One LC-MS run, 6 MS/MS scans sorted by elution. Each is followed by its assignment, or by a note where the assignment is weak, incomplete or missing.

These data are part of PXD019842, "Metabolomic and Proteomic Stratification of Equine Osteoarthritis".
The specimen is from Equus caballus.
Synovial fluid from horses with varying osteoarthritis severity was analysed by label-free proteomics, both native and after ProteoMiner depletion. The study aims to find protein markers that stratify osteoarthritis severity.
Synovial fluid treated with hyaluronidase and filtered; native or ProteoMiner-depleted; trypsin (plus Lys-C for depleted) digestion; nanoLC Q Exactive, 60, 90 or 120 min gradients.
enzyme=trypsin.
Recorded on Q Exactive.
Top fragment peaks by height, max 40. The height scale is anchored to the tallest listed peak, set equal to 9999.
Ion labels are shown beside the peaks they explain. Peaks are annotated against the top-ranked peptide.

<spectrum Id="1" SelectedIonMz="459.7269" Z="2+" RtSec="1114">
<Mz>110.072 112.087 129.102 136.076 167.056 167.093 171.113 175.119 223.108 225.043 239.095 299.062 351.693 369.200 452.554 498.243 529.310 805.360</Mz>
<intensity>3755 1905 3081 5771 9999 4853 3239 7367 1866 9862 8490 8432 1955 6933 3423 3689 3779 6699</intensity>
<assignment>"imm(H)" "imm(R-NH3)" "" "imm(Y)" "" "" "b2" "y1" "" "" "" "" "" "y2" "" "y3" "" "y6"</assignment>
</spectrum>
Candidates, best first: {"LGSYEH[Carbamidomethyl]R": "likely"}

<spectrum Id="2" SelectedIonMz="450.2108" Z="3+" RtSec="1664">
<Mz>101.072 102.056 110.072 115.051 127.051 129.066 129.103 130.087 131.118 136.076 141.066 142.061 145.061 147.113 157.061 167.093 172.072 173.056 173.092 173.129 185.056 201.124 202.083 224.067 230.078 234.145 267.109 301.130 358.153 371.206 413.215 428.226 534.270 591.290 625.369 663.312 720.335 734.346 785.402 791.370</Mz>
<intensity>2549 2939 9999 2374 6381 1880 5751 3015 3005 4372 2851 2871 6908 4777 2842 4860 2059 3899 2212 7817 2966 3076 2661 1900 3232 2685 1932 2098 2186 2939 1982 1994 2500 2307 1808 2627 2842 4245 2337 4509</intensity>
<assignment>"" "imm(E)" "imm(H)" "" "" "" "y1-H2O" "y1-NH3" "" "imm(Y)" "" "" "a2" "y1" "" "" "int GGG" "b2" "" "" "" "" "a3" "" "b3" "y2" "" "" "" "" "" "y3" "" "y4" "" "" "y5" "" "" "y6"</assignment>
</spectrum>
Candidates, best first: {"DGGGASLAEYH[Carbamidomethyl]SK": "long shot", "[Carbamidomethyl]-DGGGASLAEYHSK": "long shot", "DGGGASLAE[Carbamidomethyl]YHSK": "long shot"}

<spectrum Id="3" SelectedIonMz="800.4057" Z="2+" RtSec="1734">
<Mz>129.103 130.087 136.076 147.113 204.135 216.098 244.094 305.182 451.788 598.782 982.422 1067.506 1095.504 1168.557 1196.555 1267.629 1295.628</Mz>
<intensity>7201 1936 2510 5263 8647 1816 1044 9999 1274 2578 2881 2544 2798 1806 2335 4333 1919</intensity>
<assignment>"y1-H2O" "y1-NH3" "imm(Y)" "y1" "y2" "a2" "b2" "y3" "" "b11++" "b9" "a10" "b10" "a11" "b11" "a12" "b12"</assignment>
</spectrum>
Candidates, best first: {"[Carbamidomethyl]-GESYRGTSSITVTGK": "likely", "GE[Carbamidomethyl]SYRGTSSITVTGK": "long shot"}

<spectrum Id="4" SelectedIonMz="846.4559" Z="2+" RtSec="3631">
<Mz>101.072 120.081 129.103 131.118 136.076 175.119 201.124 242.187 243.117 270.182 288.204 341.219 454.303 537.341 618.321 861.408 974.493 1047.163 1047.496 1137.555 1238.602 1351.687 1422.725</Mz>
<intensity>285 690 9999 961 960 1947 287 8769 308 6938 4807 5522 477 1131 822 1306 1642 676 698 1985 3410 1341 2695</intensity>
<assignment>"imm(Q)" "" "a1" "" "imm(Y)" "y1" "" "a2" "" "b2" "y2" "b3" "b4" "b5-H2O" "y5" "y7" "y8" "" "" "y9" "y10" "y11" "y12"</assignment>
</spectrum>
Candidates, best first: {"[Carbamidomethyl]-VLAITYLNESQDLR": "likely"}

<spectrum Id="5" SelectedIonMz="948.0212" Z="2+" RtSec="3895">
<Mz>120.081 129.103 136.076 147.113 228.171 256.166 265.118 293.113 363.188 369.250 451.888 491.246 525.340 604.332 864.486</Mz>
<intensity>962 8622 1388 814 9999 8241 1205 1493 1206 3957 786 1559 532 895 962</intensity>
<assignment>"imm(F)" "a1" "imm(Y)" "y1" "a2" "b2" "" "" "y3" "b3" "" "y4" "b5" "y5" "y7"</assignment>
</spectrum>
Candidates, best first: {"[Carbamidomethyl]-VVLVGAQSGYLFIQTDK": "likely"}

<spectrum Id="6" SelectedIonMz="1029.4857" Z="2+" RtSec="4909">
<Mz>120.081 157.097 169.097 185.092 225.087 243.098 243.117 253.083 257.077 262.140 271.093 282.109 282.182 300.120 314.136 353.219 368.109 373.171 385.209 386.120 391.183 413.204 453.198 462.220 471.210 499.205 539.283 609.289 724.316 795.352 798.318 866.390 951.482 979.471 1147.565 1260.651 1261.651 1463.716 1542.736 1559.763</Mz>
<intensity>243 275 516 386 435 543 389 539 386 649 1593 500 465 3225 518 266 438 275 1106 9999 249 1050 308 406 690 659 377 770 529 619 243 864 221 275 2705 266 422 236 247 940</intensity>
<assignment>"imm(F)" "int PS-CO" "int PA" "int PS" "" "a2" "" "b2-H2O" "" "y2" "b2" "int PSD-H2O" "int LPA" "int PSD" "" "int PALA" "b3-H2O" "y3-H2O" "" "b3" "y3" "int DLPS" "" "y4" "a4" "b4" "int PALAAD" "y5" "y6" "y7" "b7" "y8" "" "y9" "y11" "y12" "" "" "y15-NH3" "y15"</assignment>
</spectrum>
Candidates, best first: {"[Delta:H(2)C(2)]-EDDLPSDLPALAADFAEDK": "very likely"}
Monoisotopic mass: 2056.9477 Da
Precursor error: +4.4 ppm
Explained intensity: 88%
Protein match: Albumin (ALB, P35747)